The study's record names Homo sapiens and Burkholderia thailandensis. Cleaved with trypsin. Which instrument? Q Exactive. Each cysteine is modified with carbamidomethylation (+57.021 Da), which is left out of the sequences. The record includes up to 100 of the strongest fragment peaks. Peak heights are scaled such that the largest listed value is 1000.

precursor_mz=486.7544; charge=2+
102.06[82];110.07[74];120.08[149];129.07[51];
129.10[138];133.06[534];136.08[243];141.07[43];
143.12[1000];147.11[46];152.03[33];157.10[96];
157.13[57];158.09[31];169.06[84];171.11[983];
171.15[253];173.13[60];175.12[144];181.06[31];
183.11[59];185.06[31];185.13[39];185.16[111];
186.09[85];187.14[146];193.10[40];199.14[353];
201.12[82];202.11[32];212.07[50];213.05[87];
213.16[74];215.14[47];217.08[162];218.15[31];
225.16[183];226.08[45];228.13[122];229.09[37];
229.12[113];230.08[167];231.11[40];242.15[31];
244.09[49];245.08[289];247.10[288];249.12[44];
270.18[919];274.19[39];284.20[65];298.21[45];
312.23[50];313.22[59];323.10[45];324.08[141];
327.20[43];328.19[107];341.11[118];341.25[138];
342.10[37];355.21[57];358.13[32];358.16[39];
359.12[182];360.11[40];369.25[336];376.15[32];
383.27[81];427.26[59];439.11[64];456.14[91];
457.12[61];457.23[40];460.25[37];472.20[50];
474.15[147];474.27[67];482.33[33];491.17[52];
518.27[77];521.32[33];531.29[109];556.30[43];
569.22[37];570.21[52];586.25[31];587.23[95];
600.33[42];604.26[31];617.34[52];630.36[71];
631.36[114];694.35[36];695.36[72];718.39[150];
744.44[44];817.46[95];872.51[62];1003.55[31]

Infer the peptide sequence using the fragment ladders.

The precursor ion (m/z 486.7544, charge 2+) has a neutral mass of 971.494 Da.

The y series is read from the C-terminus and starts from water plus a proton (19.018):
y1 133.06: +114.04 = N
y2 247.10: +114.04 = N
y3 376.15: +129.05 = E
y4 491.17: +115.02 = D
y5 604.26: +113.09 = L/I
Delta mass, final y ion to intact peptide (MH+): 368.24 = a gap, not read here

Start at 1.007 (a proton) and follow the b series from the N-terminus:
b2 171.11: +170.10 = tentatively A + V, or G + L/I, order unknown
b3 270.18: +99.07 = V
b4 369.25: +99.07 = V
b5 482.33: +113.08 = L/I

Together the steps give [170.10]VVLDENN, with each open stretch written as its mass. Mass does not tell L from I, so L stands for either.

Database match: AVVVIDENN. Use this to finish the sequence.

The gap of 170.10 is AV, calculated 170.106.
The whole peptide comes to 971.492 Da, against 971.494 measured.

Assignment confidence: almost certain, 99%
Explained peaks: y1 = 133.06, y2 = 247.10, y3 = 376.15, y4 = 491.17, y5 = 604.26, b2 = 171.11, b3 = 270.18, b4 = 369.25, b5 = 482.33, y2-H2O = 229.09, y2-NH3 = 230.08, y3-H2O = 358.13, y3-NH3 = 359.12, y4-NH3 = 474.15, y5-H2O = 586.25, y5-NH3 = 587.23, a2 = 143.12, a4 = 341.25, int. VV-CO = 171.15, int. VI-CO = 185.16, int. VV = 199.14, int. ID-CO = 201.12, int. VI = 213.16, int. DE-CO = 217.08, int. EN-H2O = 226.08, int. ID = 229.12, int. EN = 244.09, int. DE = 245.08, int. VVV = 298.21, int. VVI = 312.23, int. VID = 328.19, int. IDE = 358.16, int. VVID = 427.26, int. VIDE = 457.23, int. IDEN = 472.20, imm E = 102.06